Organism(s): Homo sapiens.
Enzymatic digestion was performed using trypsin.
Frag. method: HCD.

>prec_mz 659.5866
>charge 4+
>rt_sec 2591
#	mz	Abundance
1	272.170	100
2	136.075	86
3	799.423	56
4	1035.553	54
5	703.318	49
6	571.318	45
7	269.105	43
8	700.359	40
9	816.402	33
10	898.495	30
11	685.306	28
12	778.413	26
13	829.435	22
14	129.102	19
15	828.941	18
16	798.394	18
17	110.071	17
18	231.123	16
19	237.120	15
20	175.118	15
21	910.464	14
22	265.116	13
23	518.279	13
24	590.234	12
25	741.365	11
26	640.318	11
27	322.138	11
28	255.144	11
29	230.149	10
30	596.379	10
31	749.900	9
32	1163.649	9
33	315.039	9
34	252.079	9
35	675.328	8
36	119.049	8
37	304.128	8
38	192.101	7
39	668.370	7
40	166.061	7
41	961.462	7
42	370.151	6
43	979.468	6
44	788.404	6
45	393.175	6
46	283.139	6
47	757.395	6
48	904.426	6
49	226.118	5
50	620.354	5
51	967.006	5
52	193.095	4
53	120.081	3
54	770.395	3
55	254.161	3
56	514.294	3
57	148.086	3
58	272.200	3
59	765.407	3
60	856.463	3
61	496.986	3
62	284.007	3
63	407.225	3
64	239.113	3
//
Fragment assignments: {"imm H": 110.071, "imm Y": 136.075, "y1": 175.118, "TK internal": 230.149, "TY-CO internal": 237.120, "HT internal": 239.113, "y2-H2O": 254.161, "y2-NH3": 255.144, "TY internal": 265.116, "b2": 269.105, "y2": 272.170, "TYG-H2O internal": 304.128, "TYG internal": 322.138, "b3": 370.151, "TGYA internal": 393.175, "y4": 514.294, "y9++": 518.279, "y5": 571.318, "b5": 590.234, "y12++": 668.370, "a6": 675.328, "b6-H2O": 685.306, "y6": 700.359, "b6": 703.318, "y13++": 749.900, "y14++": 778.413, "a7": 788.404, "b7-H2O": 798.394, "y7": 799.423, "b7": 816.402, "y15++": 828.941, "y15++ isotope": 829.435, "y8": 898.495, "y16++": 910.464, "b8-H2O": 961.462, "y17++": 967.006, "b8": 979.468, "y9": 1035.553, "y10": 1163.649}
Peptide: MHTYGIIYTGYATKHVVEGLEPR (99%)
Formula: C120H183N31O34S
Monoisotopic mass: 2634.3264 Da
Precursor error: -3.5 ppm
Protein: Fibronectin type 3 and ankyrin repeat domains protein 1 (FANK1, Q8TC84)
Protein's organism: Homo sapiens